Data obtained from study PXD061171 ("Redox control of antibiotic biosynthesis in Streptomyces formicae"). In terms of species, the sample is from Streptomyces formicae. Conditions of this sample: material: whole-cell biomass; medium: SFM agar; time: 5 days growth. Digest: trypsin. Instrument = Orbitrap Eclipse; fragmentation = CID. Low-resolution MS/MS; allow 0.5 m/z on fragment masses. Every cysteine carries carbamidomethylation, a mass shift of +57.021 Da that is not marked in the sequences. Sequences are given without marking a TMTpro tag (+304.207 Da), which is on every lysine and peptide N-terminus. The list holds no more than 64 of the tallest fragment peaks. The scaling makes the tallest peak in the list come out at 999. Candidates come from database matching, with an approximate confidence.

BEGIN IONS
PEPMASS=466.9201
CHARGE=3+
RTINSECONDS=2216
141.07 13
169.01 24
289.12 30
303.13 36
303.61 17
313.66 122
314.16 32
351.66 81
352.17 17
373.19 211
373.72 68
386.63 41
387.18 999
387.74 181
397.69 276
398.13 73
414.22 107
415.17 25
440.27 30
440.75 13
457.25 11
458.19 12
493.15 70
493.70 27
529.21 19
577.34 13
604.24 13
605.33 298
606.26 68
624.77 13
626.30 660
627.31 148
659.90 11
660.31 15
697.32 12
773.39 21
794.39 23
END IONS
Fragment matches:
y4	414.22
y5	529.21
y6	626.30
y6^2	313.66
y7	697.32
y8	794.39
y8^2	397.69
b2	605.33
b2^2	303.13
b3^2	351.66
b4	773.39
b4^2	387.18
b6^2	493.15
a1	440.27
y4 iso1	415.17
b2 iso1	606.26
y6 iso1	627.31
Best match: YHPAPDAPAR, probability 99%
PTMs: only the fixed ones; Share of listed intensity explained: 78%; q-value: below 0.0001; Source protein: Putative thioesterase (KY5_7339, A0A291QLE5); Taxon: Streptomyces formicae; Order not shown by the fragments: Y1-H2, A7-R10